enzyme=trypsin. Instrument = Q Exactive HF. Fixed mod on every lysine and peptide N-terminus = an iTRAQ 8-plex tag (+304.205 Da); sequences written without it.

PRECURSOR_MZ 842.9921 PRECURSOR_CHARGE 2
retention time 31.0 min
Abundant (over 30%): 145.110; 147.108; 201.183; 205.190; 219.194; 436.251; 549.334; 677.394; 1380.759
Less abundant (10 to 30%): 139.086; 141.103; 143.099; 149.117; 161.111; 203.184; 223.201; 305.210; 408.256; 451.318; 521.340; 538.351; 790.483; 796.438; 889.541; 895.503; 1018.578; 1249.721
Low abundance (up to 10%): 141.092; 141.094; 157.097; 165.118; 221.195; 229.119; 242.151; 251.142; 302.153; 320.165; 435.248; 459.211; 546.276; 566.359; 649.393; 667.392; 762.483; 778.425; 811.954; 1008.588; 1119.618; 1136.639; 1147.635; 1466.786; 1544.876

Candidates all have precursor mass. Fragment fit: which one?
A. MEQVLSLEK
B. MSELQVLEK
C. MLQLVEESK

The peptide is MLQLVEESK (C).

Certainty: firm
Explained peaks:
451.318 → y1 +K
538.351 → y2 +S
667.392 → y3 +E
796.438 → y4 +E
895.503 → y5 +V
1008.588 → y6 +L
1136.639 → y7 +Q
1249.721 → y8 +L
436.251 → b1 +M
549.334 → b2 +L
677.394 → b3 +Q
790.483 → b4 +L
889.541 → b5 +V
1018.578 → b6 +E
1147.635 → b7 +E
778.425 → y4-H2O
1119.618 → y7-NH3
408.256 → a1
521.340 → a2
649.393 → a3
762.483 → a4
229.119 → internal VE
242.151 → internal LQ
305.210 → intact tag